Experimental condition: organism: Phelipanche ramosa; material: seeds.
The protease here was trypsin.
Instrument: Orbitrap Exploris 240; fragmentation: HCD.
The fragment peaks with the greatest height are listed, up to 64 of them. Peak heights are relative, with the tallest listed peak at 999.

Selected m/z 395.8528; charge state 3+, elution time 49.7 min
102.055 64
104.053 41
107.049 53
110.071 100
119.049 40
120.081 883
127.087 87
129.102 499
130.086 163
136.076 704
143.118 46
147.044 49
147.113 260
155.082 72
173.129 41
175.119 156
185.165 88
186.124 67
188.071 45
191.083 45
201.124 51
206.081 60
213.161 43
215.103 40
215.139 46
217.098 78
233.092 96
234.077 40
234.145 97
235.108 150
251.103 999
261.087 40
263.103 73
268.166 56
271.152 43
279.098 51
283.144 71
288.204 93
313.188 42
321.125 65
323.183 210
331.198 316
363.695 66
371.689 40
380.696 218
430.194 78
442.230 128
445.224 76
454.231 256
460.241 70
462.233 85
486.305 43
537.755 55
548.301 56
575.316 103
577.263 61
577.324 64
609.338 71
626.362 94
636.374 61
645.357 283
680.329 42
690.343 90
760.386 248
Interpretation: DYFDGKEPSK (very high, 99%)
Modifications: none; Calculated monoisotopic mass: 1184.5350 Da; Precursor error: +1.3 ppm; Bond coverage: 7 of 9; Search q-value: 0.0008
Ions assigned: 147.113 (y1+); 234.145 (y2+); 331.198 (y3+); 460.241 (y4+); 645.357 (y6+); 323.183 (y6++); 760.386 (y7+); 380.696 (y7++); 454.231 (y8++); 279.098 (b2+); 129.102 (y1-H2O+); 130.086 (y1-NH3+); 313.188 (y3-H2O+); 442.230 (y4-H2O+); 371.689 (y7-H2O++); 445.224 (y8-H2O++); 261.087 (b2-H2O+); 251.103 (a2+); 186.124 (int(GK)); 235.108 (int(FD-CO)); 263.103 (int(FD)); 430.194 (int(DGKE)); 102.055 (Imm-E); 120.081 (Imm-F); 136.076 (Imm-Y)